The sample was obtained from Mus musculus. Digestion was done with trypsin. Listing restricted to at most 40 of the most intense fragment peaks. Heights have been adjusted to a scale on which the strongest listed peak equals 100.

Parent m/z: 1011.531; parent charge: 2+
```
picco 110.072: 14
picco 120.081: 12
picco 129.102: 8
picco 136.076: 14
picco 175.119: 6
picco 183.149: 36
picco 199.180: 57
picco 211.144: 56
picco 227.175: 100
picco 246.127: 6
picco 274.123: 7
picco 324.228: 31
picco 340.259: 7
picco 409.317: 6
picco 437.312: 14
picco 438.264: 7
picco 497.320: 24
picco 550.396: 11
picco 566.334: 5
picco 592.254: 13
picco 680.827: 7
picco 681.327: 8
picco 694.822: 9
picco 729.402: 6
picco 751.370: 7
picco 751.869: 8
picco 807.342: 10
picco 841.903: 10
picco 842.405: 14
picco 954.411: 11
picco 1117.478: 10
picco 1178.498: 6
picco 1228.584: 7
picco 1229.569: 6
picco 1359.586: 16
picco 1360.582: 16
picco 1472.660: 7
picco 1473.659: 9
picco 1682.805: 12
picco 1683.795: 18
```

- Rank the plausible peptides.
  ILLPLINQYFTNHC[+57.0215]LY - 0.99

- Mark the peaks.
  110.072: immonium H
120.081: immonium F
136.076: immonium Y
183.149: internal LP-CO
199.180: a2
211.144: internal LP
227.175: b2
246.127: internal C[+57.0215]L-CO
274.123: internal C[+57.0215]L
324.228: internal LLP
340.259: b3
409.317: a4
437.312: b4
550.396: b5
592.254: y4
807.342: y6
841.903: y13++
842.405: y13++ iso1
954.411: y7
1117.478: y8
1359.586: y10
1360.582: y10 iso1
1472.660: y11
1473.659: y11 iso1
1682.805: y13
1683.795: y13 iso1

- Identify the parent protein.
  Ryanodine receptor 1 (Ryr1, E9PZQ0), residues 3002 to 3017.

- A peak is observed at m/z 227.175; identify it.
  The peak at m/z 227.175 is assigned to b2, which represents the first 2 residues (IL), charge 1+.

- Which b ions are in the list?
  b2, b3, b4 and b5.

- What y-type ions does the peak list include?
  y4, y6, y7, y8, y10, y11 and y13.